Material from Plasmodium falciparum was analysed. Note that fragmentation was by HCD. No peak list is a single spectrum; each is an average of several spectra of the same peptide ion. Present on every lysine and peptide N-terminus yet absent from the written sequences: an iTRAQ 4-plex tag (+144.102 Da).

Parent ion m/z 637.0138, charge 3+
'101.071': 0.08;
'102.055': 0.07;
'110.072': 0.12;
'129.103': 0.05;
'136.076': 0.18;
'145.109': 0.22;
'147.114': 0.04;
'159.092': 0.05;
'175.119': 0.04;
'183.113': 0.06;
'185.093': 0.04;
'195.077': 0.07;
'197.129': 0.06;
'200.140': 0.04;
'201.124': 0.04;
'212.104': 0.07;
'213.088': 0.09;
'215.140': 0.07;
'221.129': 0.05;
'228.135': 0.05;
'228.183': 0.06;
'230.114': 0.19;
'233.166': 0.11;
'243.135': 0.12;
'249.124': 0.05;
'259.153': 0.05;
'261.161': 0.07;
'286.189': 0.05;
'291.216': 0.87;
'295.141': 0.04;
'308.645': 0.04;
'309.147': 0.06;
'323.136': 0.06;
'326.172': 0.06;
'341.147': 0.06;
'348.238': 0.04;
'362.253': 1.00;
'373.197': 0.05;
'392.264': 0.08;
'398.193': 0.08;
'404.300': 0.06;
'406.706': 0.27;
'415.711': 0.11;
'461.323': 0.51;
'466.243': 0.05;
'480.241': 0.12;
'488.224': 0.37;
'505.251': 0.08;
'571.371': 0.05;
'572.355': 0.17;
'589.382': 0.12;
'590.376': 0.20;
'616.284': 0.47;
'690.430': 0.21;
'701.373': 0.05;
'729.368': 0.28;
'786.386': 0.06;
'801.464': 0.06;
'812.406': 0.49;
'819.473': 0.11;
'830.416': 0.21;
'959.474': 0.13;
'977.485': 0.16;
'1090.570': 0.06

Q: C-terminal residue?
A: Lysine, symbol K.

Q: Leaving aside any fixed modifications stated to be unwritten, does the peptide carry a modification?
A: No modifications to list.

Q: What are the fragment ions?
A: 291.22 -> y1; 362.25 -> y2; 461.32 -> y3; 589.38 -> y4; 690.43 -> y5; 819.47 -> y6; 259.15 -> b1; 373.20 -> b2; 488.22 -> b3; 616.28 -> b4; 729.37 -> b5; 830.42 -> b6; 977.49 -> b7; 1090.57 -> b8; 571.37 -> y4-18; 572.36 -> y4-17; 801.46 -> y6-18; 812.41 -> b6-18; 959.47 -> b7-18; 701.37 -> a5; 197.13 -> internal-LT-18; 200.14 -> internal-QV-28; 212.10 -> internal-TQ-18; 215.14 -> internal-LT; 221.13 -> internal-TF-28; 228.14 -> internal-QV; 230.11 -> internal-TQ; 233.17 -> internal-FL-28; 243.14 -> internal-LE; 249.12 -> internal-TF; 261.16 -> internal-FL; 101.07 -> immonium Q; 102.06 -> immonium E; 145.11 -> tag ion

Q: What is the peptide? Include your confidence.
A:
  NNDQLTFLETQVAK, confident